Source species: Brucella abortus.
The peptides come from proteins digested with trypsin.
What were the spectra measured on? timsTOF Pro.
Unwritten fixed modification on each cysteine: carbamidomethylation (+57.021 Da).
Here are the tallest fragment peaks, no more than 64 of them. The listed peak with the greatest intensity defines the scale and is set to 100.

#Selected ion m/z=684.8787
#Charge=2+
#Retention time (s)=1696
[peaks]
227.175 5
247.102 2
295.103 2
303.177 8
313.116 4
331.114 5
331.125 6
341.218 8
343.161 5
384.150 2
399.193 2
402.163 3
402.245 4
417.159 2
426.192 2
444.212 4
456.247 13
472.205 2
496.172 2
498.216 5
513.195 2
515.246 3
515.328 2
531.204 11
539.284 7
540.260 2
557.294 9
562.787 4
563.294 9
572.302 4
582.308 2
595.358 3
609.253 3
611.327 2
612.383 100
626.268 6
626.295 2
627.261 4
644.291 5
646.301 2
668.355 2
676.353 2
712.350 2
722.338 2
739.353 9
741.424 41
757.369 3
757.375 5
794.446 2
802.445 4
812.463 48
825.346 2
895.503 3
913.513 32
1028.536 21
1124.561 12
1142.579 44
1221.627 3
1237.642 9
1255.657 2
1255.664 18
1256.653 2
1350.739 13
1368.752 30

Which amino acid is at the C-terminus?
Arginine, symbol R.

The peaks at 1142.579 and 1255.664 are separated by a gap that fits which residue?
The gap comes to 113.085. The residue that fits is leucine or isoleucine (L/I), residue mass 113.084.

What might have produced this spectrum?
1) ILNDTAEPLVQR (99%)

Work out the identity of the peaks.
y5 612.383, y7 812.463, y10 1142.579, y6 741.424, y8 913.513, precursor 1368.752, y9 1028.536, y11 1255.664, b4 456.247, y10-H2O 1124.561, y11-H2O 1237.642, b5 557.294, y2 303.177, b3 341.218, b5-H2O 539.284, int(NDT) 331.125, b7 757.375, b2 227.175, int(LND) 343.161, int(NDT-H2O) 313.116, y10-H2O^2 562.787, y3 402.245, int(LNDT) 444.212, int(NDTA) 402.163, y5-NH3 595.358, y8-H2O 895.503, y7-H2O 794.446, int(DTAE) 417.159, y4 515.328

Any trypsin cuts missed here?
Zero.